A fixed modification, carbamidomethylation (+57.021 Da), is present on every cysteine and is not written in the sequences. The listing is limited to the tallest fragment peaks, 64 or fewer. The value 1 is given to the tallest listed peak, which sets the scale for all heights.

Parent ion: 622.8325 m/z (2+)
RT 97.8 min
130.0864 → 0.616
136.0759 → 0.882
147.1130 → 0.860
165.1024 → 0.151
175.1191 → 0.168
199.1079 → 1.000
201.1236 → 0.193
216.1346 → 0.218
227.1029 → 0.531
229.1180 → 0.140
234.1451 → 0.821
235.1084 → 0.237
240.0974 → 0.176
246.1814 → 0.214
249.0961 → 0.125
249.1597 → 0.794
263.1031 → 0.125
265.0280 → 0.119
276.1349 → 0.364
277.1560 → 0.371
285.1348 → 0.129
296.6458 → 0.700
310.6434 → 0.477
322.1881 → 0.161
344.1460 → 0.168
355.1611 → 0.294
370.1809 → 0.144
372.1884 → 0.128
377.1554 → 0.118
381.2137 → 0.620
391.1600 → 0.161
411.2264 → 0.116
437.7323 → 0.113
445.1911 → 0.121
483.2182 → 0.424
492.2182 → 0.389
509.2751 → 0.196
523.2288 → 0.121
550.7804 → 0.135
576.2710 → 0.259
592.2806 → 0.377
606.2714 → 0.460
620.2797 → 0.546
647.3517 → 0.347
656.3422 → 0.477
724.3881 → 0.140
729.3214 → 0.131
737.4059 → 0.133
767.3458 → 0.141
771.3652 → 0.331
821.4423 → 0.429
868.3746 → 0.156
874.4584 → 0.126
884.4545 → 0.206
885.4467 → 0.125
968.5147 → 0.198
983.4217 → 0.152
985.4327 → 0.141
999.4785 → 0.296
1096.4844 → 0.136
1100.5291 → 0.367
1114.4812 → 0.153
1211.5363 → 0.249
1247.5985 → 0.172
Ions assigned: 130.0864 [y1-NH3+]; 136.0759 [immonium Y]; 147.1130 [y1+]; 246.1814 [y2+]; 249.1597 [a2+]; 277.1560 [b2+]; 411.2264 [y7++]; 576.2710 [PTVYD internal]; 724.3881 [y6+]; 821.4423 [y7+]; 884.4545 [b7+]; 968.5147 [y8+]; 999.4785 [b8+]
Leading candidate: LYFPTVYDVK, 0.99
PTMs: none; Chemical formula: C62H89N11O16; Theoretical neutral mass: 1243.6489 Da; Matched intensity: 28%; Cleavages seen: 6 of 9; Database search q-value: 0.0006; Residues the ladder does not order: L1-Y2, T5-Y7

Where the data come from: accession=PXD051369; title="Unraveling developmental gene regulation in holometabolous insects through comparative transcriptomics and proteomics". Taxon: Bombyx mori. Conditions of this sample: material: whole animal; time: egg, freshly laid (white); stage: egg. The digest was prepared with trypsin. MS/MS on Orbitrap Exploris 480, fragmentation by HCD.